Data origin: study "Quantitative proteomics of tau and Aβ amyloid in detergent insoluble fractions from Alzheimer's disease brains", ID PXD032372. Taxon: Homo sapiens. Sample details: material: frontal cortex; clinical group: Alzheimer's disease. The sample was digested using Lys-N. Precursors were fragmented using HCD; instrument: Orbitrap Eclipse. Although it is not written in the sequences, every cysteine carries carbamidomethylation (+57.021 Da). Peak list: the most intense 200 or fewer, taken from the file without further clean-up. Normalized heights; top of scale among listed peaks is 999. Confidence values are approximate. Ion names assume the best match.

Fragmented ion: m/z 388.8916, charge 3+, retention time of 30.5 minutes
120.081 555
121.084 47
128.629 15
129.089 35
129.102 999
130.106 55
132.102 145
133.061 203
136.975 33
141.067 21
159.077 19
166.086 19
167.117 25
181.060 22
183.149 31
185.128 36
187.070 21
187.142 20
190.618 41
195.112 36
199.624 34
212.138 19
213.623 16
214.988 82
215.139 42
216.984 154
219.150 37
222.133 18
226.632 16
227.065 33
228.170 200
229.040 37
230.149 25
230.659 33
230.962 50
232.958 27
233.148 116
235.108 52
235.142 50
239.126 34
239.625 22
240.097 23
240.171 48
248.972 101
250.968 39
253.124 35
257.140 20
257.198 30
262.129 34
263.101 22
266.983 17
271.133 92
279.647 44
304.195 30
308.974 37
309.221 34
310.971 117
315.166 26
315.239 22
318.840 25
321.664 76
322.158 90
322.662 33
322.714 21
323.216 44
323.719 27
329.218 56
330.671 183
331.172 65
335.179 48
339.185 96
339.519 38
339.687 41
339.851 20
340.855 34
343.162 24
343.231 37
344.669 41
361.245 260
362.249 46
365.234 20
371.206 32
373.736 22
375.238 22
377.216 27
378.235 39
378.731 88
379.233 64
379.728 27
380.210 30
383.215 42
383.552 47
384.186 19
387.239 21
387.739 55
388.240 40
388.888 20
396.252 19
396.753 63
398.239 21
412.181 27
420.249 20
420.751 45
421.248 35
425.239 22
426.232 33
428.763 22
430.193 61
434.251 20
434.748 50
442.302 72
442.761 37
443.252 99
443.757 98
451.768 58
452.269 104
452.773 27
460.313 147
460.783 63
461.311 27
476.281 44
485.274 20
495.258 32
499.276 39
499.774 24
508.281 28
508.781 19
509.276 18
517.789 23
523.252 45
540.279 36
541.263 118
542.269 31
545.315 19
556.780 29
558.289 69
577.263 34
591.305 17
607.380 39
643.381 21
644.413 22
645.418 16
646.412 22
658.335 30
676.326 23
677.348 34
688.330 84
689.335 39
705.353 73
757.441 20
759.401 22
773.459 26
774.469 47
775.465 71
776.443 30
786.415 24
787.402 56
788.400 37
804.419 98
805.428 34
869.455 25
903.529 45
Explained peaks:
  132.102 y1 +L
  233.148 y2 +T
  361.245 y3 +K
  460.313 y4 +V
  230.659 y4(2+)
  607.380 y5 +F
  304.195 y5(2+)
  426.232 y7(2+) +ED
  257.198 b2 +KK
  129.102 b2(2+)
  443.252 b4 +GE
  222.133 b4(2+)
  558.289 b5 +D
  279.647 b5(2+)
  705.353 b6 +F
  804.419 b7 +V
  215.139 y2-18
  343.231 y3-18
  442.302 y4-18
  240.171 b2-17
  213.623 b4-17(2+)
  540.279 b5-18
  541.263 b5-17
  271.133 b5-17(2+)
  688.330 b6-17
  344.669 b6-17(2+)
  786.415 b7-18
  787.402 b7-17
  508.281 b9-18(2+)
  383.215 parent-17(3+)
  159.077 internal-GE-28
  187.070 internal-GE
  212.138 internal-KT-18
  228.170 internal-VK
  230.149 internal-KT
  235.108 internal-DF-28
  263.101 internal-DF
  315.166 internal-KGE
  329.218 internal-VKT
  375.238 internal-FVK
  430.193 internal-KGED
  120.081 immonium F
  121.084 immonium F isotope
  362.249 y3 isotope
  383.552 parent-17(3+) isotope
  508.781 b9-18(2+) isotope
  542.269 b5-17 isotope
  689.335 b6-17 isotope
  788.400 b7-17 isotope
  805.428 b7 isotope
Best match: KKGEDFVKTL - high, 99%
Mods: none
Elemental formula: C53H89N13O16
Intensity explained: 49%
From protein: Malate dehydrogenase, mitochondrial (MDH2, P40926)